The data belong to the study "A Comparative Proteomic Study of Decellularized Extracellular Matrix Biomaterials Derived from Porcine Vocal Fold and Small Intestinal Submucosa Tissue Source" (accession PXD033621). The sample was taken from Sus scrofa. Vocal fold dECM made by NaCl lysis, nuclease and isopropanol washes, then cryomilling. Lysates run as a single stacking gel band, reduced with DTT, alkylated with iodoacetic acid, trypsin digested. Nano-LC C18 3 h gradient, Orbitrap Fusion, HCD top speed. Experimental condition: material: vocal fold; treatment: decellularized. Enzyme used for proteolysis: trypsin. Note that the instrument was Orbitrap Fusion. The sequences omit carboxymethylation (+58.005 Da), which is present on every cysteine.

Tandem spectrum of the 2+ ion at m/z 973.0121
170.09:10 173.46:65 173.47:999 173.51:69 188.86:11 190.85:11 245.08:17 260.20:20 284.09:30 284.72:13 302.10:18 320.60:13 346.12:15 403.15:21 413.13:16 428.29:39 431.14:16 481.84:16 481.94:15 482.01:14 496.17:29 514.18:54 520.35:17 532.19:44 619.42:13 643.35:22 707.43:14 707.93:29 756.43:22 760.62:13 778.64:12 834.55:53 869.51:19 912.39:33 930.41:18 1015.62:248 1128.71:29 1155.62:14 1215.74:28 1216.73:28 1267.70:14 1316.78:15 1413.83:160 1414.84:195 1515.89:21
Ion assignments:
- 260.20: y2+
- 520.35: y4+
- 619.42: y5+
- 1015.62: y9+
- 1128.71: y10+
- 1215.74: y11+
- 1316.78: y12+
- 1413.83: y13+
- 707.43: y13++
- 302.10: b3+
- 431.14: b4+
- 532.19: b5+
- 930.41: b9+
- 284.09: b3-H2O+
- 413.13: b4-H2O+
- 514.18: b5-H2O+
- 912.39: b9-H2O+
- 403.15: a4+
- 643.35: int(PADIVF)
- 1414.84: y13+ 13C
Best match: EGDETPTSIPADIVFIIK
Confidence: 0.99
Not ruled out: nothing close
Modifications: none; Formula: C88H141N19O30; Theoretical neutral mass: 1944.0092 Da; Matched intensity: 39%; Order not fixed by the main ion series: E1-D3, P10-I13, F15-I16, I17-K18